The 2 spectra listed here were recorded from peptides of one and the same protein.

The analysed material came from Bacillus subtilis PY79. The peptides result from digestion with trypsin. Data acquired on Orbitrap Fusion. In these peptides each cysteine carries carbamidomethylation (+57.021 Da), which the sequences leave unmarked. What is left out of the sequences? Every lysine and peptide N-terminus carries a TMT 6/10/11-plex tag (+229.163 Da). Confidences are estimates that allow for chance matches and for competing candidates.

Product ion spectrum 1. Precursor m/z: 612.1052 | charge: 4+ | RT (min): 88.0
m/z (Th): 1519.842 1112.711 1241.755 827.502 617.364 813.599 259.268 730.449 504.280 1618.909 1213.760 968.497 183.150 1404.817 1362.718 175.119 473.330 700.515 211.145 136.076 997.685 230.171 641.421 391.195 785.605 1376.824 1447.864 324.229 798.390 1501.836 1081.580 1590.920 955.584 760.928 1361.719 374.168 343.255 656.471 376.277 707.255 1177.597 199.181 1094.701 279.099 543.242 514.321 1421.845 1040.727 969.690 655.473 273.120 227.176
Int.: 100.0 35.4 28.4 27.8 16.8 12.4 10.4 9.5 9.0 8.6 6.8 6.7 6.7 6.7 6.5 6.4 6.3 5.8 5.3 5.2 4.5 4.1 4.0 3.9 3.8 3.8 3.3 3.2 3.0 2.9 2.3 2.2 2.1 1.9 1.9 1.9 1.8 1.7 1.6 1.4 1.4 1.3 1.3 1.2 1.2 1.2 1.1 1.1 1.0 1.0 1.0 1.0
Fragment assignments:
| m/z | ion |
|---|---|
| 136.076 | Y immonium |
| 175.119 | y1 |
| 183.150 | internal LP-28 |
| 199.181 | internal LL-28 |
| 211.145 | internal LP |
| 227.176 | internal LL |
| 230.171 | cleaved tag |
| 273.120 | y2-17 |
| 279.099 | internal YD |
| 324.229 | internal PLL |
| 343.255 | b1 |
| 374.168 | y3-17 |
| 391.195 | y3 |
| 504.280 | y4 |
| 617.364 | y5 |
| 700.515 | b2 |
| 707.255 | internal PSDEYD |
| 730.449 | y6 |
| 785.605 | a3 |
| 813.599 | b3 |
| 827.502 | y7 |
| 969.690 | a5 |
| 997.685 | b5 |
| 1094.701 | b6-18 |
| 1112.711 | b6 |
| 1213.760 | a7 |
| 1241.755 | b7 |
| 1376.824 | a8 |
| 1404.817 | b8 |
| 1501.836 | b9-18 |
| 1519.842 | b9 |
| 1590.920 | a10 |
| 1618.909 | b10 |
Interpretation: LKLPSDEYDVPLLITDR, 99%

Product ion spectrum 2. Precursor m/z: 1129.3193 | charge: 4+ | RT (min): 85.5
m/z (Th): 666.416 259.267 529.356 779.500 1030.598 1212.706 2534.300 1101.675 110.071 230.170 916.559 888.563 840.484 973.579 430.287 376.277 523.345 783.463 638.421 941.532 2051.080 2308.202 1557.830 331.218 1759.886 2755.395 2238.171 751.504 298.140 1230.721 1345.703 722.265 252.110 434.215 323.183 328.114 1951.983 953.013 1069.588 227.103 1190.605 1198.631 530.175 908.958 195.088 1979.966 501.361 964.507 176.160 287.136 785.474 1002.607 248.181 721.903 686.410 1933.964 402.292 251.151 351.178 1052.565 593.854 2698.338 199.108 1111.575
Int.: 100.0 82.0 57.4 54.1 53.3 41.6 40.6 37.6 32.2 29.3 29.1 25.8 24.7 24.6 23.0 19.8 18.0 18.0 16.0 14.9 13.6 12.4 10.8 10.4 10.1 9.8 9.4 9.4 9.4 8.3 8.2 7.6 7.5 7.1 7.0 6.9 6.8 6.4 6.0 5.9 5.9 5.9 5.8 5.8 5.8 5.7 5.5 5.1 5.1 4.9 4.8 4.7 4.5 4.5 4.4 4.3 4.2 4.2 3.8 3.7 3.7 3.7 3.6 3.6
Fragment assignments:
| m/z | ion |
|---|---|
| 110.071 | H immonium |
| 195.088 | internal HG |
| 199.108 | internal TP |
| 227.103 | internal PE |
| 230.170 | cleaved tag |
| 251.151 | internal HL |
| 252.110 | internal HGG |
| 287.136 | internal QTG |
| 298.140 | internal PEA |
| 328.114 | internal PDD |
| 331.218 | b1 |
| 351.178 | internal HGGV |
| 376.277 | y1 |
| 402.292 | a2 |
| 430.287 | b2 |
| 501.361 | a3 |
| 523.345 | y2 |
| 529.356 | b3 |
| 530.175 | internal PDDSD |
| 638.421 | a4 |
| 666.416 | b4 |
| 686.410 | y3 |
| 721.903 | b12^2 |
| 751.504 | a5 |
| 779.500 | b5 |
| 783.463 | y4 |
| 840.484 | y5 |
| 888.563 | a6 |
| 908.958 | b16^2 |
| 916.559 | b6 |
| 941.532 | y6 |
| 953.013 | y12^2 |
| 973.579 | b7 |
| 1002.607 | a8 |
| 1030.598 | b8 |
| 1052.565 | y7-17 |
| 1069.588 | y7 |
| 1198.631 | y8 |
| 1212.706 | b10-18 |
| 1230.721 | b10 |
| 1345.703 | y9 |
| 1557.830 | b13 |
| 1759.886 | b15 |
| 1951.983 | a17 |
| 1979.966 | b17 |
| 2238.171 | y14 |
| 2755.395 | y19 |
Interpretation: TVVHLHGGVTPDDSDGYPEAWFSKDFEQTGPYFK, 99%

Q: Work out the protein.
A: Laccase (cotA, P07788).

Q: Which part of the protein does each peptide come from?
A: TVVHLHGGVTPDDSDGYPEAWFSKDFEQTGPYFK (102-135), LKLPSDEYDVPLLITDR (182-198).

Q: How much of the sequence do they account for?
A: Covered: 51 of 513 residues = 10%.